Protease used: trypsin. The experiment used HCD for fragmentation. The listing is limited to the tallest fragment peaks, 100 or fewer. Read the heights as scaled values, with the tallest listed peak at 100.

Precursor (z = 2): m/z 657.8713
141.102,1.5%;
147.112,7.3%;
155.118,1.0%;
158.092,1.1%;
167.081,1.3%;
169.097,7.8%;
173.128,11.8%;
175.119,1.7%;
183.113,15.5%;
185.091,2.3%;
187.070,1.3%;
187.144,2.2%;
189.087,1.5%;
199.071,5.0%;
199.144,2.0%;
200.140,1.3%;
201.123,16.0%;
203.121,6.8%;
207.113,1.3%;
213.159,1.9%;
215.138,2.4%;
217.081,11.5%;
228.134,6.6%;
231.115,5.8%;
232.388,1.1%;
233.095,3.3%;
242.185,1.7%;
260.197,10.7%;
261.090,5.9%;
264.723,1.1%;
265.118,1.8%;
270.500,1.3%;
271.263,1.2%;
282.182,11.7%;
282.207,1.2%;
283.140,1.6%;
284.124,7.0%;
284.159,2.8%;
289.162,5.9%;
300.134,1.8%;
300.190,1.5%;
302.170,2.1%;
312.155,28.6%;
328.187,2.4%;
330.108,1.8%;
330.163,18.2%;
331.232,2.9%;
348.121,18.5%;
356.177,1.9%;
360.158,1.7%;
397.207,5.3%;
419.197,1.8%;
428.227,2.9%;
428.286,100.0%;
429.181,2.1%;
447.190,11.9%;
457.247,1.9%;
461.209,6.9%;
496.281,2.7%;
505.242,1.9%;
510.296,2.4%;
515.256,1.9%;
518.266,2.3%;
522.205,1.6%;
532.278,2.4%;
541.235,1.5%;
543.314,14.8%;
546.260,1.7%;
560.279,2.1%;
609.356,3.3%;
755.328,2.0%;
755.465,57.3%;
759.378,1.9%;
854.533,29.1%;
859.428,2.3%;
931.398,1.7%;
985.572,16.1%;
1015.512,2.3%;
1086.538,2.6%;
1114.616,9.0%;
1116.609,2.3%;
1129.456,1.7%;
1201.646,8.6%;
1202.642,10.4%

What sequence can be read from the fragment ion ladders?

Precursor m/z 657.8713 at 2+ works out to 1313.728 Da neutral mass.

y fragments, read from the C-terminus, starting with one water and one proton (19.018):
y1 147.112: +128.094 = K
y2 260.197: +113.085 = L/I
y3 331.232: +71.035 = A
y4 428.286: +97.054 = P
y5 543.314: +115.028 = D
y7 755.465: +212.151 = tentatively L/I + V, order unknown
y8 854.533: +99.068 = V
y9 985.572: +131.039 = M
y10 1114.616: +129.044 = E
y11 1201.646: +87.030 = S
Mass difference, last y ion to MH+: 113.09 = L/I

Series: b; read from: N-terminus; start: a proton (1.007):
b2 201.123: +200.116 = tentatively L/I + S, or T + V, order unknown
b3 330.163: +129.040 = E
b4 461.209: +131.046 = M
b5 560.279: +99.070 = V

Combined: LSEMV<gap 212.151>DPALK. These steps give only the mass of each gap. L is written for L/I.

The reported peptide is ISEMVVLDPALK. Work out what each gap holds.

Gap 212.151 -> VL (212.152)
The whole peptide comes to 1313.726 Da, against 1313.728 measured.

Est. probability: 99%
Ion assignments:
141.10	PA-CO internal
147.11	y1
169.10	PA internal
173.13	a2
183.11	b2-H2O
189.09	SE-CO internal
199.07	SE-H2O internal
199.14	VV internal
201.12	b2
203.12	MV-CO internal
213.16	VL internal
217.08	SE internal
231.12	MV internal
233.10	EM-CO internal
242.19	y2-H2O
260.20	y2
261.09	EM internal
282.18	PAL internal
284.12	DPA internal
302.17	a3
312.16	b3-H2O
328.19	VLD internal
330.16	b3
331.23	y3
348.12	SEM internal
360.16	EMV internal
397.21	LDPA internal
428.29	y4
447.19	SEMV internal
461.21	b4
532.28	a5
543.31	y5
560.28	b5
755.47	y7
854.53	y8
985.57	y9
1114.62	y10
1201.65	y11
1202.64	y11 13C